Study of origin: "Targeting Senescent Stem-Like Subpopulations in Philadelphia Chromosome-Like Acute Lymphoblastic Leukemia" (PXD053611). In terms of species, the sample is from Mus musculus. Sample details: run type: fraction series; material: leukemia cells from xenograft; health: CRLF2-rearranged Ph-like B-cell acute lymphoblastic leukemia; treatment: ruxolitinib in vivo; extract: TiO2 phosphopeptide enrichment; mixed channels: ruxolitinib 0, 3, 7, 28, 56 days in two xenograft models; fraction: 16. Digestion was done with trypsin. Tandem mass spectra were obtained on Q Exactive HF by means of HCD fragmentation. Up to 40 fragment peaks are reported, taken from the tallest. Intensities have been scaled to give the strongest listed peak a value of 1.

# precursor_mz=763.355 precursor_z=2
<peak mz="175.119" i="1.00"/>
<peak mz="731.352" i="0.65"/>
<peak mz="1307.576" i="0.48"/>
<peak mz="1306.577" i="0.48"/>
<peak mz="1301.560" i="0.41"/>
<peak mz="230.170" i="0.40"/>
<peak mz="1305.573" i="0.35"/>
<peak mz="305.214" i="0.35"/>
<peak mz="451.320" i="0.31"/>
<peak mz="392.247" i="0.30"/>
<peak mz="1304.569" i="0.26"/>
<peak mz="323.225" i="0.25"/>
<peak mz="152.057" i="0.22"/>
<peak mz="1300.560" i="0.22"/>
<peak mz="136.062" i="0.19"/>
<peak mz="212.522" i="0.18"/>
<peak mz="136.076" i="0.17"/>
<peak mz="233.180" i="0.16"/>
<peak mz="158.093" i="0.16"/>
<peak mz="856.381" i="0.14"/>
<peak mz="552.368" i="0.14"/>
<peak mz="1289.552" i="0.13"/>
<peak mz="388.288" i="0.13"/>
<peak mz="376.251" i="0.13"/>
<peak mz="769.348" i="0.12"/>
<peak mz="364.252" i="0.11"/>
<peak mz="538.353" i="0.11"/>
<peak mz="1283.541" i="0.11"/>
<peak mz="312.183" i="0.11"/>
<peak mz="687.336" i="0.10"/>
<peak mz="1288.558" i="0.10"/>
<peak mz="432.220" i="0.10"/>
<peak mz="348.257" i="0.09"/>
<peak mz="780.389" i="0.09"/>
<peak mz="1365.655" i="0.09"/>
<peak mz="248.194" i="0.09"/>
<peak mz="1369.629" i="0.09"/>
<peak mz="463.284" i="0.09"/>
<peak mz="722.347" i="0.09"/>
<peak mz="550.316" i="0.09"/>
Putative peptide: [+304.2071]-SMM[+15.9949]SSYSAADR 60% / [+304.2071]-SM[+15.9949]MSSYSAADR 40%
The doubt is over which residue is modified.
Species: Mus musculus
Peak identities under the best match: immonium Y 136.08 | y1-NH3 158.09 | y1 175.12 | intact tag 305.21 | a1 364.25 | b1 392.25 | y4 432.22 | precursor-CH4SO^2 731.35 | y7 769.35 | b5-CH4SO 780.39 | y8 856.38